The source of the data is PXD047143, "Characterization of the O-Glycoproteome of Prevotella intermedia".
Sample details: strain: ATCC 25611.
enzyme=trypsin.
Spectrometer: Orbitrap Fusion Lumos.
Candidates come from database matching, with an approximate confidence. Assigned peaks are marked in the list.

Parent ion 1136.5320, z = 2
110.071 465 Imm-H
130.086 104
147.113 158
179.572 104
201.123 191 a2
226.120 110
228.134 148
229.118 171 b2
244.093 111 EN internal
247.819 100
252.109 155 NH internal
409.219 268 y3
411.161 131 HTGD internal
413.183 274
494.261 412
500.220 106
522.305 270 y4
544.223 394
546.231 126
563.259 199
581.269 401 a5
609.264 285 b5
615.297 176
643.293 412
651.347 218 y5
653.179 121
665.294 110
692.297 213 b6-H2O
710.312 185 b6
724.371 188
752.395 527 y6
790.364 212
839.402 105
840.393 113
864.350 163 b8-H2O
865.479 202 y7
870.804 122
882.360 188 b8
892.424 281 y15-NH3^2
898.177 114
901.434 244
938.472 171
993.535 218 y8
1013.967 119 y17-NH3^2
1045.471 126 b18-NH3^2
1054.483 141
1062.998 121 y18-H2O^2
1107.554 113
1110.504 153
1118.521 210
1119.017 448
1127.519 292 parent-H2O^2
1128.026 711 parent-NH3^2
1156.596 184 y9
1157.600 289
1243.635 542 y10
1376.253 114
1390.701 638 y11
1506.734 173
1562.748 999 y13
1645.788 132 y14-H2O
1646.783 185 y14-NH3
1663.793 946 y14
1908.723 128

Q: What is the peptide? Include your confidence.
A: EVENHTGDFSYQITEISRF (0.99)

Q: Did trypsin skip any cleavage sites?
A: Uncut after R18; total 1.

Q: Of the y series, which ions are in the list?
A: y3, y4, y5, y6, y7, y8, y9, y10, y11, y13 and y14.